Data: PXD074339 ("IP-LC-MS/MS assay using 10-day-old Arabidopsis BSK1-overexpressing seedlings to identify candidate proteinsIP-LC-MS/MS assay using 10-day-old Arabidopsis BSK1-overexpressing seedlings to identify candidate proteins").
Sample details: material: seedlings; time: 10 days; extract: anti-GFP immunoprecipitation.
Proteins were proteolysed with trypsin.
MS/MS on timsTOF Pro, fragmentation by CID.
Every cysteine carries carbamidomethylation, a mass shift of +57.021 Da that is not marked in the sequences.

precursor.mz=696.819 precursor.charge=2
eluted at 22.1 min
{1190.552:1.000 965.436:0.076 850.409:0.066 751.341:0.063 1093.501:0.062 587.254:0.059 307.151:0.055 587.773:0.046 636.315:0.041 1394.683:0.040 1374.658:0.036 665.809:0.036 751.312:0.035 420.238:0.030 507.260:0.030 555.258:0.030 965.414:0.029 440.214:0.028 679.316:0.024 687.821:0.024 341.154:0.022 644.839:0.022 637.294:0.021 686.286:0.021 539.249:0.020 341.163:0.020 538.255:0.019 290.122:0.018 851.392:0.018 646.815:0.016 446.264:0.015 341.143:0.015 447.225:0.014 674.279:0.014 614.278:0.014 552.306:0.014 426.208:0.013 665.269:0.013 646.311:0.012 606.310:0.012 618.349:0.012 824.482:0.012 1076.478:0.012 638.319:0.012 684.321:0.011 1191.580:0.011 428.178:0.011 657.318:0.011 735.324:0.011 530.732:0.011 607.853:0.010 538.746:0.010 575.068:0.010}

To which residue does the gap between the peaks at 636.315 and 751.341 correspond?
The match is aspartate (D): gap 115.026, residue mass 115.027.

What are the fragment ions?
1190.552,y10
965.436,y8
850.409,y7
751.341,y6
1093.501,y9
307.151,y2
636.315,y5
420.238,y3
507.260,y4
687.821,p-18^2
637.294,y11-18^2
538.255,y9-18^2
290.122,y2-17
646.815,y11^2+i
646.311,y11^2
1076.478,y9-17
538.746,y9-17^2

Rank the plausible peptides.
- TTPQDVDESICK, probability 0.99